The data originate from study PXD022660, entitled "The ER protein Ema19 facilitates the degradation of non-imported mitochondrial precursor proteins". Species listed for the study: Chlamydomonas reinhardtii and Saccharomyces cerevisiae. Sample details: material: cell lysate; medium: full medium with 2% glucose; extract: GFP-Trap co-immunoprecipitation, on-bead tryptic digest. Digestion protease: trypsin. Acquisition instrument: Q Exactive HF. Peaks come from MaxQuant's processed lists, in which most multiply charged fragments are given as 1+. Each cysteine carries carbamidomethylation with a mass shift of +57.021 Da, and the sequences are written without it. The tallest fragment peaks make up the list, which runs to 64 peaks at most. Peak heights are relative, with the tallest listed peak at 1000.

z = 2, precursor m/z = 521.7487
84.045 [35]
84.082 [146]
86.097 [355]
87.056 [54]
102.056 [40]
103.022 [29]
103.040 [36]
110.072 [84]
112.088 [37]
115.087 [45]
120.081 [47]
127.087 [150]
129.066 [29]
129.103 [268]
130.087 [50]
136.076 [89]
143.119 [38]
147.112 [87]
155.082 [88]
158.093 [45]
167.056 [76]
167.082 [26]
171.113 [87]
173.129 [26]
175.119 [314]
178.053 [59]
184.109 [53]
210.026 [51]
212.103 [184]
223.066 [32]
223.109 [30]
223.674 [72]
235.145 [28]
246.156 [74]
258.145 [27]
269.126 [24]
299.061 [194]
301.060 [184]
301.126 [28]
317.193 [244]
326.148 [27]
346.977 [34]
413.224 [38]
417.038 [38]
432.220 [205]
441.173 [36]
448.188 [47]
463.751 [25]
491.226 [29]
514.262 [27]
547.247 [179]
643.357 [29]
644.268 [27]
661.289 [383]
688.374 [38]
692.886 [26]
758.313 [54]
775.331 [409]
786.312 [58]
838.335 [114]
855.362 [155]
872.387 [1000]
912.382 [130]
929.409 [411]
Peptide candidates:
  LGPNNDDAAR: confident
Modified residues: none
Monoisotopic mass: 1041.4839 Da
Mass error: -1.0 ppm
Backbone bonds with an ion: 9 of 9
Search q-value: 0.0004
Taxon: Saccharomyces cerevisiae
Stretches of unproven order: none
Fragment matches:
* 86.097 = imm(L/I)
* 87.056 = imm(N)
* 112.088 = imm(R-NH3)
* 127.087 = int GP-CO
* 143.119 = a2
* 155.082 = int GP
* 158.093 = y1-NH3
* 171.113 = b2
* 175.119 = y1
* 184.109 = int PN-CO
* 212.103 = int PN
* 246.156 = y2
* 269.126 = int GPN
* 317.193 = y3
* 326.148 = int PNN
* 432.220 = y4
* 441.173 = int PNND
* 547.247 = y5
* 644.268 = y6-NH3
* 661.289 = y6
* 758.313 = y7-NH3
* 775.331 = y7
* 855.362 = y8-NH3
* 872.387 = y8
* 912.382 = y9-NH3
* 929.409 = y9